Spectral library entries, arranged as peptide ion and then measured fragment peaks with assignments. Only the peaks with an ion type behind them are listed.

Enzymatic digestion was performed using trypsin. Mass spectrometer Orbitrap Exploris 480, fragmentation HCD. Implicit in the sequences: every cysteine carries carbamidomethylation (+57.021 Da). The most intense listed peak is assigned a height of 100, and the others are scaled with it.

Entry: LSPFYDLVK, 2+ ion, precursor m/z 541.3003
120.0809	97	imm(F)
129.1024	67	y1-H2O
130.0866	25	y1-NH3
136.0759	28	imm(Y)
147.1130	67	y1
173.1286	71	a2
185.0918	8	int. SP
185.1644	7	int. LV-CO
201.1230	58	b2
213.1598	10	int. LV
217.1336	42	int. PF-CO
245.1285	28	int. PF
246.1822	12	y2
359.2668	15	y3
441.2422	100	y7²⁺
474.2921	10	y4
523.2165	25	int. PFYD
608.3111	11	b5
636.2997	29	int. PFYDL
637.3565	61	y5
735.3712	12	int. PFYDLV
784.4218	71	y6
881.4755	85	y7
968.5211	11	y8
Certainty: confident